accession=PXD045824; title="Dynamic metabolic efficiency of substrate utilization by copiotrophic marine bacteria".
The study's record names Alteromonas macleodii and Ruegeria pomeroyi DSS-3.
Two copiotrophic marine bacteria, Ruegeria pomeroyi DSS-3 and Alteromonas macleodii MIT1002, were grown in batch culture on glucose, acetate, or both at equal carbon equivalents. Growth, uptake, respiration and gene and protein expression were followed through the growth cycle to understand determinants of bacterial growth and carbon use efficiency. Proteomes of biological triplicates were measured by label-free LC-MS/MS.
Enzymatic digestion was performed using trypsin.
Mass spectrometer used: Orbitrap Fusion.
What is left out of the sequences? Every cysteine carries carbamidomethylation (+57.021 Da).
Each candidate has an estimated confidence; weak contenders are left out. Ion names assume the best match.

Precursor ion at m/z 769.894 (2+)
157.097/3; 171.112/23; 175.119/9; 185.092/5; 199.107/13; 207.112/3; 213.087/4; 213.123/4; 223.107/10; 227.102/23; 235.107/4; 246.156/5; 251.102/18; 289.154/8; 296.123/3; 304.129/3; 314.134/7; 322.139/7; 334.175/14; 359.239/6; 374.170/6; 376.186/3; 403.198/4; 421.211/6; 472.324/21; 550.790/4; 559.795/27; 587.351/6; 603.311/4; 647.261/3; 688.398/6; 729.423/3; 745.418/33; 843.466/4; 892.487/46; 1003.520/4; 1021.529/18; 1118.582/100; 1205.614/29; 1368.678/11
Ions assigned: 157.097 (internal SP-CO); 171.112 (b2); 175.119 (y1); 185.092 (internal SP); 199.107 (internal PE-CO); 207.112 (internal AY-CO); 223.107 (internal YS-CO); 227.102 (internal PE); 235.107 (internal AY); 246.156 (y2); 251.102 (internal YS); 296.123 (internal SPE-H2O); 304.129 (internal AYS-H2O); 314.134 (internal SPE); 322.139 (internal AYS); 334.175 (b3); 359.239 (y3); 374.170 (internal PEF); 403.198 (b4-H2O); 421.211 (b4); 472.324 (y4); 550.790 (y10-H2O^2); 559.795 (y10^2); 587.351 (y5); 603.311 (y11^2); 647.261 (internal PEFGTD); 688.398 (y6); 745.418 (y7); 892.487 (y8); 1003.520 (y9-H2O); 1021.529 (y9); 1118.582 (y10); 1205.614 (y11); 1368.678 (y12)
Candidates, best first: {"VAYSPEFGTDILAR": "99%"}
Explained intensity: 95% | Cleavages seen: 12 of 13 | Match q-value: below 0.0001 | Species: Ruegeria pomeroyi